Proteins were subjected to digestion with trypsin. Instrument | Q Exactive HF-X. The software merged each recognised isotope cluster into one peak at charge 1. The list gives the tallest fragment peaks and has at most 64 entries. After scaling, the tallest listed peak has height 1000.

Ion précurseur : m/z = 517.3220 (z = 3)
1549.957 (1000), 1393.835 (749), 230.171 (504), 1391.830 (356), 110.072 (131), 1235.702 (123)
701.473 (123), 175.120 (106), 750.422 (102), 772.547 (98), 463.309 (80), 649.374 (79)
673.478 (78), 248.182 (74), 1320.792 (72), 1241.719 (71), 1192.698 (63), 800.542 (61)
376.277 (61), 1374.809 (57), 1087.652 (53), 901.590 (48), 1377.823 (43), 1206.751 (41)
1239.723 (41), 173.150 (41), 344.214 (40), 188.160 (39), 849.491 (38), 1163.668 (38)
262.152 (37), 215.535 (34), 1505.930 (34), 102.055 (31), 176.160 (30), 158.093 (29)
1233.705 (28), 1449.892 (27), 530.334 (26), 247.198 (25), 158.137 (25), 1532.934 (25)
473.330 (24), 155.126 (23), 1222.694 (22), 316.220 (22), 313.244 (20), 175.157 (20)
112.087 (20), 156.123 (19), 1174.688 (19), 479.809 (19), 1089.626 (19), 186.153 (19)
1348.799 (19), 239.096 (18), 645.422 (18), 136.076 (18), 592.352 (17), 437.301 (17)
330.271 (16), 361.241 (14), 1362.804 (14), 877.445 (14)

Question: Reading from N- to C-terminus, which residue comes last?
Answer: The residue is lysine (K).

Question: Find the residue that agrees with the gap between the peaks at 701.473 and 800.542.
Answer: gap=99.069; residue=valine (V); residue mass=99.068

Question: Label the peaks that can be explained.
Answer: y1 = 376.277 | y2 = 463.309 | y3 = 592.352 | y4 = 649.374 | y5 = 750.422 | y6 = 849.491 | y7 = 1206.751 | b1 = 344.214 | b2 = 701.473 | b3 = 800.542 | b4 = 901.590 | b5²⁺ = 479.809 | b6 = 1087.652 | b7 = 1174.688 | a1 = 316.220 | a2 = 673.478 | a3 = 772.547 | parent = 1549.957 | Imm-E = 102.055 | cleaved tag = 230.171

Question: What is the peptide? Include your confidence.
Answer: (+229.16)-NK(+229.16)VTGESK(+229.16)
ID confidence: 99%
Close rivals: -

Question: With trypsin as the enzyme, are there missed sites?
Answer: 1, on the C-terminal side of K2.

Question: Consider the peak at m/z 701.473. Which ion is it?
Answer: Ion: b2. m/z: 701.473. Corresponds to the first 2 residues (NK), charge 1+.

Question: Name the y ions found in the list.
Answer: y1, y2, y3, y4, y5, y6 and y7.

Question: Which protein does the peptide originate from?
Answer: RNA-binding protein 45 (RBM45, Q8IUH3), residues 154 to 161.